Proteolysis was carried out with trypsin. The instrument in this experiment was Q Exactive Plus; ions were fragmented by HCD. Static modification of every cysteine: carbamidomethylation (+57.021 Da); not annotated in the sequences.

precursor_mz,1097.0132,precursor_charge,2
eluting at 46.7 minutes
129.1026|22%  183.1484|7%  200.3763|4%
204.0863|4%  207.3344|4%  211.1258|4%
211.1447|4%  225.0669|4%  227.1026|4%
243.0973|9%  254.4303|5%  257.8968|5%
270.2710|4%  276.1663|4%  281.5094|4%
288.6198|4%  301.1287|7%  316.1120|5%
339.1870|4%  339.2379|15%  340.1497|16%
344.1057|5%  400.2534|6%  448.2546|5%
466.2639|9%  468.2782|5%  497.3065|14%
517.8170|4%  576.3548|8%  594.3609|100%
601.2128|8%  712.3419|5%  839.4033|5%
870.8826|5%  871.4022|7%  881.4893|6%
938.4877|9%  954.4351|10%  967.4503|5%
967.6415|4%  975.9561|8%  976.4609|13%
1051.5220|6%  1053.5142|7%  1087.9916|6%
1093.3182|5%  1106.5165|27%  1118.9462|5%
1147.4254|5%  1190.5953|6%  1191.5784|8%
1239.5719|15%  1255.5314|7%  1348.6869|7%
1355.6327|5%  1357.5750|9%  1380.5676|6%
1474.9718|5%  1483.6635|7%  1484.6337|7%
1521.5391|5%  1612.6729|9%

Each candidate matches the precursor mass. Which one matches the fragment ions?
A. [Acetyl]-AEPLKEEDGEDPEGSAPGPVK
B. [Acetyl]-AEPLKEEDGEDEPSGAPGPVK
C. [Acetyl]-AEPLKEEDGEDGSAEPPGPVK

Answer: C
Match counts for b and y ions: 14 for A, 14 for B and 16 for C.

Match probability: 99%
Interpreted peaks: y1-H2O (129.1026), internal PL-CO (183.1484), internal PL (211.1447), internal EP (227.1026), b2 (243.0973), internal PLK (339.2379), b3 (340.1497), y4 (400.2534), internal PPGPV (448.2546), internal EPLK (468.2782), y5 (497.3065), y6 (594.3609), internal PLKEED (712.3419), b7 (839.4033), y17^2 (870.8826), y9 (881.4893), y10 (938.4877), b8 (954.4351), y19-NH3^2 (967.4503), y19^2 (975.9561), y19^2+i (976.4609), y11 (1053.5142), p-H2O^2 (1087.9916), y13 (1239.5719), b11 (1255.5314), y15 (1483.6635), y16 (1612.6729)